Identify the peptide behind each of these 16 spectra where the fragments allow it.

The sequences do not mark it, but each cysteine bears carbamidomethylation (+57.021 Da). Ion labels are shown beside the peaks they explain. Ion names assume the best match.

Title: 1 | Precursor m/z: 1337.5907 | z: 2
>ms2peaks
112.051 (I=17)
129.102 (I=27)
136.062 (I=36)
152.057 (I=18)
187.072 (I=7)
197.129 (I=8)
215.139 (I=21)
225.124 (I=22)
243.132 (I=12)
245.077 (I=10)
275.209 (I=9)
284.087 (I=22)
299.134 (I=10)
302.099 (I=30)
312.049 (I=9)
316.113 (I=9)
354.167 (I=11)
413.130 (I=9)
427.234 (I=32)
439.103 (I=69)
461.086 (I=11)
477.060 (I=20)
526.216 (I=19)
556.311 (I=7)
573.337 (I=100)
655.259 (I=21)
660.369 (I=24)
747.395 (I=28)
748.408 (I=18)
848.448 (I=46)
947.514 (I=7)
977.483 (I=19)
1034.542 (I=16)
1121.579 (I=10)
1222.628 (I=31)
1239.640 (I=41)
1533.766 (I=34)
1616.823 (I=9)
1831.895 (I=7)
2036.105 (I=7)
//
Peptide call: no reliable match

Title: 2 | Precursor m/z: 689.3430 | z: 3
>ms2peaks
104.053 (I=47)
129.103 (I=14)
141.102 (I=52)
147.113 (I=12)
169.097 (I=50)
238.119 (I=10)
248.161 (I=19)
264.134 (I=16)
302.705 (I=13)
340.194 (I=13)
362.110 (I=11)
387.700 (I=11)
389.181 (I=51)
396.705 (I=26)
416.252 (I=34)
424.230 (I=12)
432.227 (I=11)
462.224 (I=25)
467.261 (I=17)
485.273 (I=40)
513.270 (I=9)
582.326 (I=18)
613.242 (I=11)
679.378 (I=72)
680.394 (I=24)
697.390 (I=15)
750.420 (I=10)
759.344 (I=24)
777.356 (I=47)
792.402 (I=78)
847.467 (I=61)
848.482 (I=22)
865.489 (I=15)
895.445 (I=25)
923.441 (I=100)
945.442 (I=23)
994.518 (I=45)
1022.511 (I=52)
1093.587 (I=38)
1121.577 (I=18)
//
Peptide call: none found

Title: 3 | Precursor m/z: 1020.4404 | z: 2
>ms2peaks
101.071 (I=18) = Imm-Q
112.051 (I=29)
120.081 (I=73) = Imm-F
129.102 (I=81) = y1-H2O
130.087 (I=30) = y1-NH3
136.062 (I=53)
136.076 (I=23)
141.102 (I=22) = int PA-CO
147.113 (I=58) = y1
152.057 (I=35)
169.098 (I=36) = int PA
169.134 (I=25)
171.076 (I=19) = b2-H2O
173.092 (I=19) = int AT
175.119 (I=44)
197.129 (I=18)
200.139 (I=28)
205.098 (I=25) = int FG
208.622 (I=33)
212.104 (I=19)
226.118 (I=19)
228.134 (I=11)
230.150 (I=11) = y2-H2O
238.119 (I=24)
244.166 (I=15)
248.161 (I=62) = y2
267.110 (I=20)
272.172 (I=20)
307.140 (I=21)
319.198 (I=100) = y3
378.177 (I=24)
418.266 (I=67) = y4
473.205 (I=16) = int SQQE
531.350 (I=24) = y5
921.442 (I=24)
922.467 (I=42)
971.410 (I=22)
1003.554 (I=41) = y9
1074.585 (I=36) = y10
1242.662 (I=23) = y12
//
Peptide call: STFGAS(+79.97)S(+79.97)PAASQQEIVATK
Match confidence: 0.30
Alternatives: S(+79.97)TFGASS(+79.97)PAASQQEIVATK - 0.25; ST(+79.97)FGASS(+79.97)PAASQQEIVATK - 0.15; S(+79.97)TFGAS(+79.97)SPAASQQEIVATK - 0.10
Same sequence; the site is what is uncertain.

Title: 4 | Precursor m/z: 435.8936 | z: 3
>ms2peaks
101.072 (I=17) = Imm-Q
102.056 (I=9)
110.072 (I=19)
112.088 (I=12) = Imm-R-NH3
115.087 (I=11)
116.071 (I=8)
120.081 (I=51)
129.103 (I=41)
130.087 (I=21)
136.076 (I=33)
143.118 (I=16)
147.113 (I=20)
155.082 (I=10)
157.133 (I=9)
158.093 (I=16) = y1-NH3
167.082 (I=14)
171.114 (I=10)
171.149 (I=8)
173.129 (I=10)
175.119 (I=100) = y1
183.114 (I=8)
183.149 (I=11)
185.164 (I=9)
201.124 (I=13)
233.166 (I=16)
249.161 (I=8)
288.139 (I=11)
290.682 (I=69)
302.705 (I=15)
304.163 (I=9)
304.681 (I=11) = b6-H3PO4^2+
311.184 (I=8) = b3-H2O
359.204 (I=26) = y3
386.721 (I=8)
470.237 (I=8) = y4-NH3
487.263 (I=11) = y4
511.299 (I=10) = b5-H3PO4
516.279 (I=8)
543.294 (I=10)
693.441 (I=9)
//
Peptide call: RATLS(+79.97)PLQPSR
Match confidence: 0.90
Alternatives: RAT(+79.97)LSPLQPSR - 0.05
Same sequence; the site is what is uncertain.
Modifications: phosphorylation on S5
Formula: C52H93N18O19P
Theoretical neutral mass: 1304.6602 Da
Matched intensity: 31%

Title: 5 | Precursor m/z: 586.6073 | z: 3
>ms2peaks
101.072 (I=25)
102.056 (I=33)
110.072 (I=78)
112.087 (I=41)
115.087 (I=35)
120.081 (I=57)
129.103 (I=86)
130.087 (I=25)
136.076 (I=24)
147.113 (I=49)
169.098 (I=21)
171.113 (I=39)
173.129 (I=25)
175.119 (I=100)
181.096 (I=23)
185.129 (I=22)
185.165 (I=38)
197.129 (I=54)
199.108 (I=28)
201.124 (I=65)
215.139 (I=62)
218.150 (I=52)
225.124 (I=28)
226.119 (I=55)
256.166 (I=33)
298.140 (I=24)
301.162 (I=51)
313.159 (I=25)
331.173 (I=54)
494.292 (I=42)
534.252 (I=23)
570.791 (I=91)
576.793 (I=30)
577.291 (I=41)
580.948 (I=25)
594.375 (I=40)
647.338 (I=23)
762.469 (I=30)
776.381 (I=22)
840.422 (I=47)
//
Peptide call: none found

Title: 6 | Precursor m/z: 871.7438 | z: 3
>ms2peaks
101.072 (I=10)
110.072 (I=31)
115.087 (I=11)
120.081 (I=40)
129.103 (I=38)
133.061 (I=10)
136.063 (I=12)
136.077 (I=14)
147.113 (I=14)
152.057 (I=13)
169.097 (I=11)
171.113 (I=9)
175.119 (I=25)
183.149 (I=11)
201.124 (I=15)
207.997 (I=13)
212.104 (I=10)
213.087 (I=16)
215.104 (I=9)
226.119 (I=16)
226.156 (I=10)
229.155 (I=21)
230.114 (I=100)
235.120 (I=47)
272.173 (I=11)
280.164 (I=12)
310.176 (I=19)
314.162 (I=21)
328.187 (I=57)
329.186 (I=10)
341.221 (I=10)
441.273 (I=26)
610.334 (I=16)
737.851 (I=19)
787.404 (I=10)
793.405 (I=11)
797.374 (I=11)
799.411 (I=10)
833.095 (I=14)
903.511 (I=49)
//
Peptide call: unknown

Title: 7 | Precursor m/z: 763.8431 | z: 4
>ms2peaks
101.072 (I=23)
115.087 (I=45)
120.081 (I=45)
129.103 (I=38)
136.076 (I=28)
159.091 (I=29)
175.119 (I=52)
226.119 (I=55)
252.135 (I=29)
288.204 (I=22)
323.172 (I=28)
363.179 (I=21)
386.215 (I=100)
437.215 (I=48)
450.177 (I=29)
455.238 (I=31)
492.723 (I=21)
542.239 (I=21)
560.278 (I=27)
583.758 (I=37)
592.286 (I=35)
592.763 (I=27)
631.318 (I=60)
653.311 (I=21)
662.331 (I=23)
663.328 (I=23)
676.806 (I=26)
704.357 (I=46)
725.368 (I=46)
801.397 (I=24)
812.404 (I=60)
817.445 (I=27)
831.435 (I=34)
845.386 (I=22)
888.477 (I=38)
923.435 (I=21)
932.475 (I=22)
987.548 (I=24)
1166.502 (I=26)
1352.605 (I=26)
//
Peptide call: unassigned

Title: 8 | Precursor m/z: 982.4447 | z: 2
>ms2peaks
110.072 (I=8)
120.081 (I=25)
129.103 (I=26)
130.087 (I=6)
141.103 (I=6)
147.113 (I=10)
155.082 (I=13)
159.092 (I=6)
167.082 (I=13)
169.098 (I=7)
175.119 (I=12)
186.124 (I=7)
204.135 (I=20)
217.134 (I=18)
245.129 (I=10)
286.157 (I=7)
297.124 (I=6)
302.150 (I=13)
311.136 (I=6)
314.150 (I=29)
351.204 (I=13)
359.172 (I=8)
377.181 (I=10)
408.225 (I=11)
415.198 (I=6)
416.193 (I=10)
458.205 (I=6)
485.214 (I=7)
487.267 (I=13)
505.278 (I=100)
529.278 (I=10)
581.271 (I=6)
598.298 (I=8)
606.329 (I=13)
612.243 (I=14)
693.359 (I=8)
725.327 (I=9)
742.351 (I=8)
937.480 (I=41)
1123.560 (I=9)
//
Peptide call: not identified

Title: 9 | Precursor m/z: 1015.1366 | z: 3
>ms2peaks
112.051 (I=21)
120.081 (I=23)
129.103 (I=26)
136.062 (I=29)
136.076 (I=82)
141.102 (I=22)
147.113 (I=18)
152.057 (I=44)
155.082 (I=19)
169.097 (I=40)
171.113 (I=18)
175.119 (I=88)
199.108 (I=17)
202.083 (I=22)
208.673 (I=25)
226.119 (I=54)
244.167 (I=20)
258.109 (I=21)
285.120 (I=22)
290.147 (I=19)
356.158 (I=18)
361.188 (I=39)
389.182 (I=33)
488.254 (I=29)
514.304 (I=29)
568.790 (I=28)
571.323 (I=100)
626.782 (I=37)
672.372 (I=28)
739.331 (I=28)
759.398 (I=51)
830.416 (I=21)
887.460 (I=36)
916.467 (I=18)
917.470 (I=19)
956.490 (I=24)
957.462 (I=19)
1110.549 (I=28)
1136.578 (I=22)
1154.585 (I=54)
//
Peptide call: no peptide assigned

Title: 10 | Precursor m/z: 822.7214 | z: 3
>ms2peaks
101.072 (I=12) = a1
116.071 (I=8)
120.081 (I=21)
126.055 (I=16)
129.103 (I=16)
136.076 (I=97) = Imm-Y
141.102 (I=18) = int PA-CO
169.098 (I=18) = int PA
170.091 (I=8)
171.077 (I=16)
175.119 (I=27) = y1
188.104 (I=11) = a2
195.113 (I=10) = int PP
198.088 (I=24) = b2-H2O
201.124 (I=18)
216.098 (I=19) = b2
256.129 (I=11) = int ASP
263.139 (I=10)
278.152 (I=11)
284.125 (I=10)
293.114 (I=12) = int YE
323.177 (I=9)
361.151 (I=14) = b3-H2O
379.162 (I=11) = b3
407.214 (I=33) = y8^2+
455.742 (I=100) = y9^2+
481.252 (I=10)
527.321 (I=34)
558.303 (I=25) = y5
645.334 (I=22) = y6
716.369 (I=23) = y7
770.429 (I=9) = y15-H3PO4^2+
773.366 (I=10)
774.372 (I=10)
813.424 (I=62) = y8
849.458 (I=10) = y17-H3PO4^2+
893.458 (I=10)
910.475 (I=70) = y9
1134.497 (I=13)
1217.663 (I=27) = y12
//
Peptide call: QSYYEASPRS(+79.97)PPLPPASPSAQR
Match confidence: 0.90
Alternatives: QSYYEAS(+79.97)PRSPPLPPASPSAQR - 0.05
Same sequence; the site is what is uncertain.
Modifications: phosphorylation on S10
Formula: C105H161N30O37P
Theoretical neutral mass: 2465.1377 Da
Matched intensity: 74%

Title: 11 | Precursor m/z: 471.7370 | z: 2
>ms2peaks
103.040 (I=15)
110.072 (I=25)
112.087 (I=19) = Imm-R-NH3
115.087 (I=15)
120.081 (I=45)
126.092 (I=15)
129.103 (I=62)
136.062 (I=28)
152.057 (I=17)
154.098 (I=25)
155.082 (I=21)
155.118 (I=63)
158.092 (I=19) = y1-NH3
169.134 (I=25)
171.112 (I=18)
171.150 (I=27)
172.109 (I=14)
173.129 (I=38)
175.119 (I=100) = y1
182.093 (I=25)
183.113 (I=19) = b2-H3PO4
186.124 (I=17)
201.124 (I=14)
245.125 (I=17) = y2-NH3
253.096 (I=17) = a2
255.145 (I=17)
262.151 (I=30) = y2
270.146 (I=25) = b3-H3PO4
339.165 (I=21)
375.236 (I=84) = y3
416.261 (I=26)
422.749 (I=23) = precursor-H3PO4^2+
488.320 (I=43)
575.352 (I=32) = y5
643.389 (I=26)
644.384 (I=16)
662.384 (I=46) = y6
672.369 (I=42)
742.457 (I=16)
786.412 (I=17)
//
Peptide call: IS(+79.97)SISLSR
Match confidence: 0.80
Alternatives: ISS(+79.97)ISLSR - 0.15
Same sequence; the site is what is uncertain.

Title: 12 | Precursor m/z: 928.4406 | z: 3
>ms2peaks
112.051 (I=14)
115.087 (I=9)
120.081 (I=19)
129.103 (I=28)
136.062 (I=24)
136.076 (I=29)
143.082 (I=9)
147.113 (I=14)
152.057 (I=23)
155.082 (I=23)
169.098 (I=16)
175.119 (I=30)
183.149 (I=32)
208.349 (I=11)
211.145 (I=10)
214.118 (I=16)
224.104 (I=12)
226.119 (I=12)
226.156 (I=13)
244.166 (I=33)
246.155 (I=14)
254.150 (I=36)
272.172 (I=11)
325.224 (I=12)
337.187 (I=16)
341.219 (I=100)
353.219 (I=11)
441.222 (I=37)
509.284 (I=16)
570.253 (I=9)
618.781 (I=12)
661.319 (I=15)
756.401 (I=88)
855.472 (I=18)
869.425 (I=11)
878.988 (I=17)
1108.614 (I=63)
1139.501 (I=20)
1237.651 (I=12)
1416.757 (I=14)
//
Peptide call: unassigned

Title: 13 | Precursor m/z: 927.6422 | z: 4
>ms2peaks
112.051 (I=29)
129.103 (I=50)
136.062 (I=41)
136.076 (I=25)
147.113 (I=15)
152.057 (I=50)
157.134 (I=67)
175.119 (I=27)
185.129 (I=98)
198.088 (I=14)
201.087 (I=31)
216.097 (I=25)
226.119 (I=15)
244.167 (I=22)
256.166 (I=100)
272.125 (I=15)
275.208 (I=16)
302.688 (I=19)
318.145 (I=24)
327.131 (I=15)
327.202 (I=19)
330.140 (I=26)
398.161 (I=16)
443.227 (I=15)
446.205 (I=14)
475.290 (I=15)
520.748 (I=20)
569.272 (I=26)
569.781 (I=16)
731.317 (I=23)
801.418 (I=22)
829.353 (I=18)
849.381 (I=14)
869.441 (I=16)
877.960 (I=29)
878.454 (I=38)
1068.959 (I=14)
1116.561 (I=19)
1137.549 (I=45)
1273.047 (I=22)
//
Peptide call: unknown

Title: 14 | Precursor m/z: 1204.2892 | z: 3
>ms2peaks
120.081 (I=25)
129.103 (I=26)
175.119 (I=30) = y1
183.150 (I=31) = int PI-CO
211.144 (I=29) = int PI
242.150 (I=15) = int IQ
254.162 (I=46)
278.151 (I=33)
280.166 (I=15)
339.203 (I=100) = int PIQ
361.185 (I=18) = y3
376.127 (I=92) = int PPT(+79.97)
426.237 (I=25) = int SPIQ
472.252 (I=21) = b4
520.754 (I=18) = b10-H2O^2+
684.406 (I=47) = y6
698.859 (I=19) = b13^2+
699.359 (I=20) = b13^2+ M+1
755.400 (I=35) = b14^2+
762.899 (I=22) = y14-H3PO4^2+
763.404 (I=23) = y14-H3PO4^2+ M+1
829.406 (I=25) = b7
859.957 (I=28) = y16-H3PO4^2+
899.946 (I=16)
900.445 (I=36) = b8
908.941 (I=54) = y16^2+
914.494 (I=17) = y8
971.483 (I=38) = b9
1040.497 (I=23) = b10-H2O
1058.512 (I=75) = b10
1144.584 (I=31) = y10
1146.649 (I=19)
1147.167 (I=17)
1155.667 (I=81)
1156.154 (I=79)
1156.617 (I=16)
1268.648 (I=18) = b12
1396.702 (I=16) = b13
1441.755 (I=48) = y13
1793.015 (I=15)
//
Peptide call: RISDEEVAASPIQIVIAPPT(+79.97)PTVTETEPLLGER selected as M+2
Match confidence: 0.95
Modifications: phosphorylation on T20
Formula: C155H259N40O56P
Theoretical neutral mass: 3607.8386 Da
Matched intensity: 71%

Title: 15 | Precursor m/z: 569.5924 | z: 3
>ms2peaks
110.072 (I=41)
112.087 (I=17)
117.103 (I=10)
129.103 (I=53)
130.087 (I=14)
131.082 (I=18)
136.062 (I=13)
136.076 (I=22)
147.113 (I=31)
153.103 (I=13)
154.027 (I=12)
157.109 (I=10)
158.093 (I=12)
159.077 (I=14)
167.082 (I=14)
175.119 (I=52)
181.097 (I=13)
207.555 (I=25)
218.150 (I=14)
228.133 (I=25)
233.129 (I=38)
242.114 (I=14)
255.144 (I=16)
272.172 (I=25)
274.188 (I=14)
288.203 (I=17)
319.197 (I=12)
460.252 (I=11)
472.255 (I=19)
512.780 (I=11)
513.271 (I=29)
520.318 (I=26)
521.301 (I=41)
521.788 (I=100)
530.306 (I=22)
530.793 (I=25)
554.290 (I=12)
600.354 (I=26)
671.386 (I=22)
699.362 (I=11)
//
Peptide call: no confident match

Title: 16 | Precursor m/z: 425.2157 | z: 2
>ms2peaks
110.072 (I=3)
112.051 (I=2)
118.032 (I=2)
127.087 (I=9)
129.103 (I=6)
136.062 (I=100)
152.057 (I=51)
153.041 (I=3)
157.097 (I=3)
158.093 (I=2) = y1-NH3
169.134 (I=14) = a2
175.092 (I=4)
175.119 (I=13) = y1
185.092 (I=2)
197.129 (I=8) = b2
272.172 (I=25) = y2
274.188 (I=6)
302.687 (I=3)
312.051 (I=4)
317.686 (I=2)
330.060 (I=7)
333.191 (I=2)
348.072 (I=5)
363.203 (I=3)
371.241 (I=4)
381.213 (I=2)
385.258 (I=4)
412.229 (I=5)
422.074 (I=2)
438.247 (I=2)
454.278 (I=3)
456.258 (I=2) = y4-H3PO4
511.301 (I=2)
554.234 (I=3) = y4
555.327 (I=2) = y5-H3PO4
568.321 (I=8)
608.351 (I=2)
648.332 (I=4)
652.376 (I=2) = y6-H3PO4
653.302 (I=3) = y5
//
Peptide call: VPVT(+79.97)TPR
Match confidence: 0.50
Alternatives: VPVTT(+79.97)PR - 0.50
Same sequence; the site is what is uncertain.

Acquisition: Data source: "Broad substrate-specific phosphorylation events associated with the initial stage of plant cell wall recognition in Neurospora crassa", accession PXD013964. Origin (species): Neurospora crassa. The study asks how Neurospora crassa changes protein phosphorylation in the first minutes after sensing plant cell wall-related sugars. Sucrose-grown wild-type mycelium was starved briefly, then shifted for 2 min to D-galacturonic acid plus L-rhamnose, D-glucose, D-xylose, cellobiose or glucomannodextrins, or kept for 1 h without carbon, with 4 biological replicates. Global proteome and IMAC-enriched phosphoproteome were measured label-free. Acquisition was done on Q Exactive.